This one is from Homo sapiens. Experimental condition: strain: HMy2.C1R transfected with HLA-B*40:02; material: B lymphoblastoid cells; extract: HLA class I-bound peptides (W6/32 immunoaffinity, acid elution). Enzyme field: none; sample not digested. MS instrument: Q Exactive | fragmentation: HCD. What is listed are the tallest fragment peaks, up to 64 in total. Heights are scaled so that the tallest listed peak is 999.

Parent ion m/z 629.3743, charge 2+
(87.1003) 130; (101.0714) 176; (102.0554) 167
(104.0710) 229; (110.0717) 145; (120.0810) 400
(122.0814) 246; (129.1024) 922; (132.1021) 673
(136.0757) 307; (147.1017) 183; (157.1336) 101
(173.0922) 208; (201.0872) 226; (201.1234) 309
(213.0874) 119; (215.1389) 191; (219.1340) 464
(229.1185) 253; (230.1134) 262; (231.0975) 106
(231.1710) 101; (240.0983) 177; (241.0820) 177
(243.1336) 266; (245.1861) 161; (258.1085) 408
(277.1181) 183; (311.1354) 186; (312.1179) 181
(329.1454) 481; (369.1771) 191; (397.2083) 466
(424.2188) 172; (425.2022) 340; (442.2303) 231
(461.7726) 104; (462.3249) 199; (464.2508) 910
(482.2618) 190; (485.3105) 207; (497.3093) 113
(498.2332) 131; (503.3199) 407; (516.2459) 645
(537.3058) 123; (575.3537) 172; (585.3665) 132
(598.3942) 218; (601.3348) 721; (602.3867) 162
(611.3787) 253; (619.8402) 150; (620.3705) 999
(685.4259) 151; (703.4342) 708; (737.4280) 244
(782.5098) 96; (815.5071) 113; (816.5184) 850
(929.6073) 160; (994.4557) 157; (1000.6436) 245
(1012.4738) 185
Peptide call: QEAIITVKGVSL
Confidence in the match: 99%
Chemical formula: C56H100N14O18; Monoisotopic mass: 1256.7340 Da; Precursor mass error: +0.0 ppm; Bonds covered: 8 of 11; Protein: PRELI domain containing protein 3B (PRELID3B, Q9Y3B1); Measured neutral mass: 1256.734 Da; Order taken from the database: Q1-E2, K8-V10
Peaks accounted for: a1 (101.07); imm. E (102.06); y1 (132.10); internal EA-CO (173.09); internal EA (201.09); y2-H2O (201.12); internal IT (215.14); y2 (219.13); a2 (230.11); b2-H2O (240.10); b2-NH3 (241.08); b2 (258.11); b3-H2O (311.14); b3-NH3 (312.12); b3 (329.15); b4-H2O (424.22); b4-NH3 (425.20); b4 (442.23); b9-H2O^2+ (461.77); y5-H2O (485.31); y5 (503.32); b5-H2O (537.31); y6-NH3 (585.37); y6 (602.39); parent-H2O^2+ (620.37); y7-H2O (685.43); y7 (703.43); y8 (816.52); y9 (929.61); y10 (1000.64)